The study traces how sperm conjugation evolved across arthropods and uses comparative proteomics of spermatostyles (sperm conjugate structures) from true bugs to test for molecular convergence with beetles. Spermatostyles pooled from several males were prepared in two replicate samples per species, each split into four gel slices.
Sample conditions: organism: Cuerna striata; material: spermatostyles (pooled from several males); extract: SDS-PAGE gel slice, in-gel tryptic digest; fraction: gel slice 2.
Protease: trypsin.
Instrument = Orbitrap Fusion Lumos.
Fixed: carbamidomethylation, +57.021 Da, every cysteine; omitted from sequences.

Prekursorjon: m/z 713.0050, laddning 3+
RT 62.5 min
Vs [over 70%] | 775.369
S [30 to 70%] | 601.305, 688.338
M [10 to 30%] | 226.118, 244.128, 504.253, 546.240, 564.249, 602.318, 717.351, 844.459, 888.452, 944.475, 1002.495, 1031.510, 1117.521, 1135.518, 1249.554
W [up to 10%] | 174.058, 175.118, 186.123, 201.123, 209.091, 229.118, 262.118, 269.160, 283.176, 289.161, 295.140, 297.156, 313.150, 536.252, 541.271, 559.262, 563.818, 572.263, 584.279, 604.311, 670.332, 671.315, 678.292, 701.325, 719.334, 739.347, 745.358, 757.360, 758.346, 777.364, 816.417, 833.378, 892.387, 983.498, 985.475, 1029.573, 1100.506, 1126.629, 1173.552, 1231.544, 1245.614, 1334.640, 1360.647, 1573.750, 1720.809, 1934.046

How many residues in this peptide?
It has 19 residues.

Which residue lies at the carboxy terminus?
Residue: arginine (R).

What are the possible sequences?
[Acetyl]-MDKFNVDKDNISSPSQGGR
P(correct): 99%

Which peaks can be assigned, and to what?
175.118 -> y1; 289.161 -> y3; 504.253 -> y5; 601.305 -> y6; 688.338 -> y7; 775.369 -> y8; 888.452 -> y9; 1002.495 -> y10; 1117.521 -> y11; 559.262 -> y11++; 1245.614 -> y12; 1360.647 -> y13; 1573.750 -> y15; 174.058 -> b1; 209.091 -> b3++; 564.249 -> b4; 678.292 -> b5; 777.364 -> b6; 892.387 -> b7; 1135.518 -> b9; 1249.554 -> b10; 584.279 -> y6-NH3; 670.332 -> y7-H2O; 671.315 -> y7-NH3; 757.360 -> y8-H2O; 758.346 -> y8-NH3; 985.475 -> y10-NH3; 1100.506 -> y11-NH3; 546.240 -> b4-H2O; 1231.544 -> b10-H2O; 536.252 -> a4; 201.123 -> internal IS; 244.128 -> internal DK; 262.118 -> internal FN; 295.140 -> internal PSQ-H2O; 313.150 -> internal PSQ